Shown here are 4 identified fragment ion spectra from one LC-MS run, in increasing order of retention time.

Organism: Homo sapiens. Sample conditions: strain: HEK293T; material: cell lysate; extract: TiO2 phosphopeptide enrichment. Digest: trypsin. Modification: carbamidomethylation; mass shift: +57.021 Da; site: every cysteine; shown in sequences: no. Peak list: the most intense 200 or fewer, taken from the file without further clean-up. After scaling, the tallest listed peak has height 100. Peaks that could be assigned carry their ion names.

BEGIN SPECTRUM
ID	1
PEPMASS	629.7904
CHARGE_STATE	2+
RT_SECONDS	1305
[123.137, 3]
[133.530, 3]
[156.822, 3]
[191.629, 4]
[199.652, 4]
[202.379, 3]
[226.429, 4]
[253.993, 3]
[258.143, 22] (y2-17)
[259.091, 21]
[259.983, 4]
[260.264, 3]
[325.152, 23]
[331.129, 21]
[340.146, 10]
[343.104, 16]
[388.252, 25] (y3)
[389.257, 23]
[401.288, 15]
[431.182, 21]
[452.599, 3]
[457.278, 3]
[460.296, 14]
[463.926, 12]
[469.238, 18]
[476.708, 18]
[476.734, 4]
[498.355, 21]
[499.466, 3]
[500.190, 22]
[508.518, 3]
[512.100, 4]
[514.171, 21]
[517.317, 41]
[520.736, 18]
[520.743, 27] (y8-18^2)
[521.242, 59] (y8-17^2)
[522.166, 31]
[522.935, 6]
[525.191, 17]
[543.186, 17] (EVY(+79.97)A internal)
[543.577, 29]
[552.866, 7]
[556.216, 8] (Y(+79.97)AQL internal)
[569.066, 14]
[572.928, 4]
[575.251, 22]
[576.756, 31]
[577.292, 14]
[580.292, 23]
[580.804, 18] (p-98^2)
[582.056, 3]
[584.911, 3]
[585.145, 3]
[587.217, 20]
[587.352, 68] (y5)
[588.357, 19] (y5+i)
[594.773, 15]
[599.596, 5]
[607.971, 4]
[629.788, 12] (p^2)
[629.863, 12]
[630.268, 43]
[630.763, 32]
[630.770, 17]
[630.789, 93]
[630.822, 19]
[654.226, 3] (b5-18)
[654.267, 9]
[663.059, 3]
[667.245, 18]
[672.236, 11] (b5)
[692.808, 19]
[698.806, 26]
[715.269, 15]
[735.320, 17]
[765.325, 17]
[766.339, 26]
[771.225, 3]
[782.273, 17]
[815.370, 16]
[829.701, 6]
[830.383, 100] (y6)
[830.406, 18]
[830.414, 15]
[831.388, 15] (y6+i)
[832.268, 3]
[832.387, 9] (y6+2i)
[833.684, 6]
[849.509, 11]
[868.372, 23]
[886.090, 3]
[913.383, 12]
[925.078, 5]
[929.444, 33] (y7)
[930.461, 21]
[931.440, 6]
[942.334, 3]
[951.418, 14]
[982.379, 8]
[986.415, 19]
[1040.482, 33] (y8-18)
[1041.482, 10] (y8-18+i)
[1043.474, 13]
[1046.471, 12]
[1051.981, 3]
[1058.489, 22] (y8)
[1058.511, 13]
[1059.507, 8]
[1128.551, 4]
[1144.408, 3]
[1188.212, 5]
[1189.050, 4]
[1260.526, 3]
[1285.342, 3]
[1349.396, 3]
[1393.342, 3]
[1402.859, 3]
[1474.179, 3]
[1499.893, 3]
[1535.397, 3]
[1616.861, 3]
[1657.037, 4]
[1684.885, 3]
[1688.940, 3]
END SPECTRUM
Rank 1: AEEVY(+79.97)AQLQK
Certainty: almost certain
Could also be: none close

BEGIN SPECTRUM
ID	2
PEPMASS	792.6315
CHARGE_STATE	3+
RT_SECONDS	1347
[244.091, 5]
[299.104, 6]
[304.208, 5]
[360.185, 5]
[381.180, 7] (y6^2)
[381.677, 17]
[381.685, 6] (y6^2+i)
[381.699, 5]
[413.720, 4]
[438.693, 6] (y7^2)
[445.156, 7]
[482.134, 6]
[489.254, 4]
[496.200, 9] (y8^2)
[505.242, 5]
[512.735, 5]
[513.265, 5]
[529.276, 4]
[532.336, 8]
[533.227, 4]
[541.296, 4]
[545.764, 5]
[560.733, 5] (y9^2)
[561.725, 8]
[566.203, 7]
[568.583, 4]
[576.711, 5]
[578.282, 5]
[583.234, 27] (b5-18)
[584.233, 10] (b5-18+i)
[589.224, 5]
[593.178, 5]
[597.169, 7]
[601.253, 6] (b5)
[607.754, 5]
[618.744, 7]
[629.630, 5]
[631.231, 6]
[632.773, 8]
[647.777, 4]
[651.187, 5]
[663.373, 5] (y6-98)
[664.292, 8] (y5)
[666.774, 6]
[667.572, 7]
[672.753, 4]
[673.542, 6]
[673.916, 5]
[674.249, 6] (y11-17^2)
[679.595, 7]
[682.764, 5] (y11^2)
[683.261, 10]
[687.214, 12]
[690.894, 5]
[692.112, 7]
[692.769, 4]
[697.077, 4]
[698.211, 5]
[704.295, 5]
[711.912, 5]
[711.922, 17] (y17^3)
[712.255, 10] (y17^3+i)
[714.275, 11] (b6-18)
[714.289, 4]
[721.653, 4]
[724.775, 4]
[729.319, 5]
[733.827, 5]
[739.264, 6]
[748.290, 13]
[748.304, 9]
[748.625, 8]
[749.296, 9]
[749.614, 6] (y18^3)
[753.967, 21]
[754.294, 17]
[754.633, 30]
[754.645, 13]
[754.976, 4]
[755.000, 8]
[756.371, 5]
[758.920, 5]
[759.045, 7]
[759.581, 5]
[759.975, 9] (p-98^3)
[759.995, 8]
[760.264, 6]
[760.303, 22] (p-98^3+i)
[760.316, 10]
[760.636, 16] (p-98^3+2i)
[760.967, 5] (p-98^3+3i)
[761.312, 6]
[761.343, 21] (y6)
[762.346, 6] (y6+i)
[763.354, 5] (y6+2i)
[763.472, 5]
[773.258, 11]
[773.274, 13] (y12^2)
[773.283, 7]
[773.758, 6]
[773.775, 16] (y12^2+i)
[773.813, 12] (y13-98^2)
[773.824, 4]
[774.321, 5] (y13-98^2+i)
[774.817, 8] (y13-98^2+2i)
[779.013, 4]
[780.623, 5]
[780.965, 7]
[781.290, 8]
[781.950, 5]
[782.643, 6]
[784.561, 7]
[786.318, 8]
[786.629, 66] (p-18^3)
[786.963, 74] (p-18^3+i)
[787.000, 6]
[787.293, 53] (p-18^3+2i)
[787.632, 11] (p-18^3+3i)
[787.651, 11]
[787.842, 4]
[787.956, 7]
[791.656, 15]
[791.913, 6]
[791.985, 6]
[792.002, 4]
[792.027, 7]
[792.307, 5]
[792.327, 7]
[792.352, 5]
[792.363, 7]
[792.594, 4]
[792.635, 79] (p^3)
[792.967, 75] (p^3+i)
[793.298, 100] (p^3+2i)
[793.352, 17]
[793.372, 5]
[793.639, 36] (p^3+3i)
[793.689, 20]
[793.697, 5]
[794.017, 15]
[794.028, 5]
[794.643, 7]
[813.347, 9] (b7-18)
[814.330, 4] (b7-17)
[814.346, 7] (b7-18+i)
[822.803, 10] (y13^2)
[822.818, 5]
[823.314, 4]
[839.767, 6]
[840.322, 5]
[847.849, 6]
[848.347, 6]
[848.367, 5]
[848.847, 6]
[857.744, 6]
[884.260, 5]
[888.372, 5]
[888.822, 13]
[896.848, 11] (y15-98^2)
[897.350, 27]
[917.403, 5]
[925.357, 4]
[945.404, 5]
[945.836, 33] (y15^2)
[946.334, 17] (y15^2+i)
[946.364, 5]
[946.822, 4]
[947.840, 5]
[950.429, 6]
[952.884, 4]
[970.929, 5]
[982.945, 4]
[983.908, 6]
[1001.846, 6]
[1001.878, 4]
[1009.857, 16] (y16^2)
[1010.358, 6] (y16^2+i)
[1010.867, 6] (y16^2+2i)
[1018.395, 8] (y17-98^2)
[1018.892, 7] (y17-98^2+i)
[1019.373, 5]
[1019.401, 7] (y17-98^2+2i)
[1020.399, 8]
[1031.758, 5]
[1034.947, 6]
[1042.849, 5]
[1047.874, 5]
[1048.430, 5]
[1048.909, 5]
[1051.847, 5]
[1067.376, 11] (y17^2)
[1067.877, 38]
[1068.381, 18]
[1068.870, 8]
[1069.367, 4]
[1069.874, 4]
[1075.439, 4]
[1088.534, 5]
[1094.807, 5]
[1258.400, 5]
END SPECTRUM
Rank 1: ELDQDMVT(+79.97)EDEDDPGS(+79.97)HKR
Certainty: almost certain
Could also be: none close

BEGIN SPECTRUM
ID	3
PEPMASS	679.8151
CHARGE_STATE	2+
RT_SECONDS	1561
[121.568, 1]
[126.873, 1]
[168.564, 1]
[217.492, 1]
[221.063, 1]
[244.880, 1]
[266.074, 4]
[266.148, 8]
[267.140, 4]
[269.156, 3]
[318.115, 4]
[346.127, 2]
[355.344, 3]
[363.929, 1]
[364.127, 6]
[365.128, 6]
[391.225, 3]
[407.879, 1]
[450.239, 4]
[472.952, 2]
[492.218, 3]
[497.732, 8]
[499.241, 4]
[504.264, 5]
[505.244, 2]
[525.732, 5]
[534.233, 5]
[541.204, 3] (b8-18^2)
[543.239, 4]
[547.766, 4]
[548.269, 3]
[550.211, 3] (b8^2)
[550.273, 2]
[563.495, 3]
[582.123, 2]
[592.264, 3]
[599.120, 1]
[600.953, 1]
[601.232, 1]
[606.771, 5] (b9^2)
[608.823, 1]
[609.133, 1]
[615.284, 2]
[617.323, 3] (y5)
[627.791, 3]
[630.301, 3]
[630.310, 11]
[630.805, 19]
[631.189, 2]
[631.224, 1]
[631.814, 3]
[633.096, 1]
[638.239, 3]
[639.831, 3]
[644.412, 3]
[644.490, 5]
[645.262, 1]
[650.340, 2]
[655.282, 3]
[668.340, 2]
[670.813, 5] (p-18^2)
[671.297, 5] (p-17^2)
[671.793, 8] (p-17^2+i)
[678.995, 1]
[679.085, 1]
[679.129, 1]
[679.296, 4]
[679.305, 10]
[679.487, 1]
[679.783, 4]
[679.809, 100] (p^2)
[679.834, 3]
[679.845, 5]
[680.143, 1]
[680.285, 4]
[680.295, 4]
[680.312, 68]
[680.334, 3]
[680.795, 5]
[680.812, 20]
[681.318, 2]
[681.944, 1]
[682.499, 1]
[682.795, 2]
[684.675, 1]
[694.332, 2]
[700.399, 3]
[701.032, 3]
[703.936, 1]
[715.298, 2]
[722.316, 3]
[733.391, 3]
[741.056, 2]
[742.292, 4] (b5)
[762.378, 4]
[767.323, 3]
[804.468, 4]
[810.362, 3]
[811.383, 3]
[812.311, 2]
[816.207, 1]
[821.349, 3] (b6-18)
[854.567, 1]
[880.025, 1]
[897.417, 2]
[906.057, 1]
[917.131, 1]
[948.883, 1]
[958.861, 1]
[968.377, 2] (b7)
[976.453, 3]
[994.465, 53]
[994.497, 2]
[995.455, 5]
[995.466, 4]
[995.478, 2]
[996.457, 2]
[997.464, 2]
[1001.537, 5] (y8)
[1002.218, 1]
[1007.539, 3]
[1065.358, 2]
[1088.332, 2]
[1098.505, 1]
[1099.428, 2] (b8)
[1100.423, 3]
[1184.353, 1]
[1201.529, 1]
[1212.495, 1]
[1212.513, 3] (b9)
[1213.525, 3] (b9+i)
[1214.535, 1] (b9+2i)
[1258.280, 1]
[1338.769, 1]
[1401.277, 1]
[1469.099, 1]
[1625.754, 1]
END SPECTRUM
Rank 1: NY(+79.97)EVRPEMLK
Certainty: highly likely
Could also be: none close

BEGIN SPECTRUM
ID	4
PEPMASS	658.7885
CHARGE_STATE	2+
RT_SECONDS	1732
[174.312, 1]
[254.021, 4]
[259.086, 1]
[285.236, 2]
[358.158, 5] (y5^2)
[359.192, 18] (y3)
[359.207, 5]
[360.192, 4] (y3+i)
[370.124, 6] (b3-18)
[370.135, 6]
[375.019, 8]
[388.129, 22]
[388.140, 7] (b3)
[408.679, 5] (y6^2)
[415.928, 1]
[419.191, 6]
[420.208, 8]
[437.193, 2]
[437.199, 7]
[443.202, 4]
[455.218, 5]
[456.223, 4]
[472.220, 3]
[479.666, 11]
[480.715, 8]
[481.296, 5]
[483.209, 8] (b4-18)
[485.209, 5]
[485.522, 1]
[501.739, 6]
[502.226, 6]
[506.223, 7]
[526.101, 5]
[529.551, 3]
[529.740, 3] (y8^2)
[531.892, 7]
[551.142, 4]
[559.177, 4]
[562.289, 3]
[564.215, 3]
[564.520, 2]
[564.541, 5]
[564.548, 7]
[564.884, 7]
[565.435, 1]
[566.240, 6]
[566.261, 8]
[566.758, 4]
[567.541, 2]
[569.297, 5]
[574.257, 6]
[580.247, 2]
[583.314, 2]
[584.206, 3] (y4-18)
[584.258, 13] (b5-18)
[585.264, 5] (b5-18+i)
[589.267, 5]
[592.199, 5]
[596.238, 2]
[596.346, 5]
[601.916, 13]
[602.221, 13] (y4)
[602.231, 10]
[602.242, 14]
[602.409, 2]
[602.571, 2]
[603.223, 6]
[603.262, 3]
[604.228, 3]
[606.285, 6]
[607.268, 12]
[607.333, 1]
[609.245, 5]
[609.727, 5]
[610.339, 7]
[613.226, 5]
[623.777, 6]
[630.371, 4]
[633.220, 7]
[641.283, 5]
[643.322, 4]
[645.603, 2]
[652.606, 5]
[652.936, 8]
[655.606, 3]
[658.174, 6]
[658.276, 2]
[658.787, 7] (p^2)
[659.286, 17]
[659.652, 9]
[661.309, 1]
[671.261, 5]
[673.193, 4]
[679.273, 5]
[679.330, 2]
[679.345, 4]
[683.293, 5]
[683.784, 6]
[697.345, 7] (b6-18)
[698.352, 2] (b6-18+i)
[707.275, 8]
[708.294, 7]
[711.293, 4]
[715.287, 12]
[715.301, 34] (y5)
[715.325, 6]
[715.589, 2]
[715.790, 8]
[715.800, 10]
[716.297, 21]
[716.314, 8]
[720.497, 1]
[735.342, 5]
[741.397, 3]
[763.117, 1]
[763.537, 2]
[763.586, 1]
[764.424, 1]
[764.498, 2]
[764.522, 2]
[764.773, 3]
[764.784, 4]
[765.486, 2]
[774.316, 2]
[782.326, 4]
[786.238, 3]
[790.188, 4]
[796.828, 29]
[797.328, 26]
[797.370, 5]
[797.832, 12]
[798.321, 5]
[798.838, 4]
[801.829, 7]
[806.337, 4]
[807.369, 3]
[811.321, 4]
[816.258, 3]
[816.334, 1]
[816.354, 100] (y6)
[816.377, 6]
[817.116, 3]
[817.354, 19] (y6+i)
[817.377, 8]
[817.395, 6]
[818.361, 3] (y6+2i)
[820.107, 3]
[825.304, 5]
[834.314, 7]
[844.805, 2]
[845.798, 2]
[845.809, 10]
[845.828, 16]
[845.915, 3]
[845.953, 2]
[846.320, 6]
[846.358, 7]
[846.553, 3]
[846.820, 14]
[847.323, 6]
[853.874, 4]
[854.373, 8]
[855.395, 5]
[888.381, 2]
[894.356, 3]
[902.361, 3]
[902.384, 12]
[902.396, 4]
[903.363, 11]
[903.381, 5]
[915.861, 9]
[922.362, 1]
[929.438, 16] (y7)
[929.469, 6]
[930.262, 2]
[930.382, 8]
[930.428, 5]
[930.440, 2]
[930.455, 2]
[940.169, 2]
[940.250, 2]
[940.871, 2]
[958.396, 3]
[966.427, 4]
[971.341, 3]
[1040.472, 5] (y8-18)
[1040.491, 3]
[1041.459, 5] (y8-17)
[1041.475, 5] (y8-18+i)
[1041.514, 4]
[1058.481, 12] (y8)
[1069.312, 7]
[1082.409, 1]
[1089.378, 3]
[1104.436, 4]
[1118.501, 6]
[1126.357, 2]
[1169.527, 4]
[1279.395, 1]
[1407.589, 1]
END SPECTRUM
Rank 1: EEEITLY(+79.97)PDK
Certainty: almost certain
Could also be: none close